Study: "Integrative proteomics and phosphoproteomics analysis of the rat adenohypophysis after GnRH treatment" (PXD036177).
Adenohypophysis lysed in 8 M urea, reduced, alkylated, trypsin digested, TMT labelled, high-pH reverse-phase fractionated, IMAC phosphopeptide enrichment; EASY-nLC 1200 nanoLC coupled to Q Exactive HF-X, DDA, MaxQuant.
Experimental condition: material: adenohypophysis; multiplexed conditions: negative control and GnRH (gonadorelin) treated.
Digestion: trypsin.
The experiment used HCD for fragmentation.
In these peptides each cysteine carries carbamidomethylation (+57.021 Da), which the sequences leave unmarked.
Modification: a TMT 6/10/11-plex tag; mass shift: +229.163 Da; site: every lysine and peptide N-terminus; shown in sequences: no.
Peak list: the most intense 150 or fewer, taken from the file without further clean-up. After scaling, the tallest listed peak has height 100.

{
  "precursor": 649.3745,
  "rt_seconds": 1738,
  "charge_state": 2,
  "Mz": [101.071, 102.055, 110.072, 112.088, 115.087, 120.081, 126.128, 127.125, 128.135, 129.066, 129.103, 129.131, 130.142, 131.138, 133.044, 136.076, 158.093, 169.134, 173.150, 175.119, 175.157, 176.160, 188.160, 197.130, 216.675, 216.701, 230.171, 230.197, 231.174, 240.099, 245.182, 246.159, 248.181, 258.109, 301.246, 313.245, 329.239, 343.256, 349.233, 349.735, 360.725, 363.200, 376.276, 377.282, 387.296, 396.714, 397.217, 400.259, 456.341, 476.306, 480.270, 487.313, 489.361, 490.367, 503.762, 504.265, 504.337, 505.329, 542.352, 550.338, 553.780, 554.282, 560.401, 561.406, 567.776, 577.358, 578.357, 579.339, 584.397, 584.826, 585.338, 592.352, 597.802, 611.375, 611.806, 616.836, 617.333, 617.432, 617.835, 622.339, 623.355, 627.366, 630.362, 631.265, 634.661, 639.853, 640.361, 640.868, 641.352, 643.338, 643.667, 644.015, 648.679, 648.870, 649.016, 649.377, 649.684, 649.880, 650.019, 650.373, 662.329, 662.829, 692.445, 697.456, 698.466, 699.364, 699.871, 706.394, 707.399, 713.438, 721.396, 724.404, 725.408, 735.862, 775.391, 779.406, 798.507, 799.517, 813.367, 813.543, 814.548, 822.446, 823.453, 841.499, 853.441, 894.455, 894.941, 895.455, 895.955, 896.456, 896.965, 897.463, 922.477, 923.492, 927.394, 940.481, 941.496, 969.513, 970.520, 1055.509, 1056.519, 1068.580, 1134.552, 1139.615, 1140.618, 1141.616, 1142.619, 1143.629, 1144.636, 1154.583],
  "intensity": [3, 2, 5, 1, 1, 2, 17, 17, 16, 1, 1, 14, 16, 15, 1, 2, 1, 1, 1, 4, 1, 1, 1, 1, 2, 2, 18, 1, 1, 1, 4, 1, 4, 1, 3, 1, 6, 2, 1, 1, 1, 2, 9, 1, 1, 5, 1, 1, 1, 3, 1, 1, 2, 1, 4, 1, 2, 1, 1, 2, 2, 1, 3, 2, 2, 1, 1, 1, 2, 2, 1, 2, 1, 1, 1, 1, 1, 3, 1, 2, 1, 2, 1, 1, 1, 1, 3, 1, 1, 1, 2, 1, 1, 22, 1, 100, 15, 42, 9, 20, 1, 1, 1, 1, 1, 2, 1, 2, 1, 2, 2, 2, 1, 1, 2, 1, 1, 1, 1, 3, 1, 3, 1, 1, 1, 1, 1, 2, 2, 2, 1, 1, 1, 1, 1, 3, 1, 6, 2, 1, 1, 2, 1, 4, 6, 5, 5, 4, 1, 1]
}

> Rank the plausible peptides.
#1 VFTESEK (almost certain, 99%)

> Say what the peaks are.
376.276 [y1]; 505.329 [y2]; 592.352 [y3]; 721.396 [y4]; 822.446 [y5]; 969.513 [y6]; 329.239 [b1]; 476.306 [b2]; 577.358 [b3]; 706.394 [b4]; 922.477 [b6]; 487.313 [y2-H2O]; 301.246 [a1]; 640.361 [parent-H2O++]; 649.377 [parent++]; 102.055 [imm. E]; 120.081 [imm. F]; 230.171 [tag ion]; 126.128 [reporter ion]; 127.125 [reporter ion]; 128.135 [reporter ion]; 129.131 [reporter ion]; 130.142 [reporter ion]; 131.138 [reporter ion]; 231.174 [tag ion 13C]; 377.282 [y1 13C]; 578.357 [b3 13C]; 640.868 [parent-H2O++ 13C]; 649.880 [parent++ 13C]; 707.399 [b4 13C]; 823.453 [y5 13C]; 970.520 [y6 13C]

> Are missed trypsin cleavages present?
Zero.

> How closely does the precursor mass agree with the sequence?
The deviation from the calculated m/z of 649.3738 is +1.0 ppm.

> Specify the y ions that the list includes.
y1, y2, y3, y4, y5 and y6.

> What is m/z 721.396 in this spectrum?
The annotation at m/z 721.396 is y4, which stands for the last 4 residues (ESEK), charge 1+.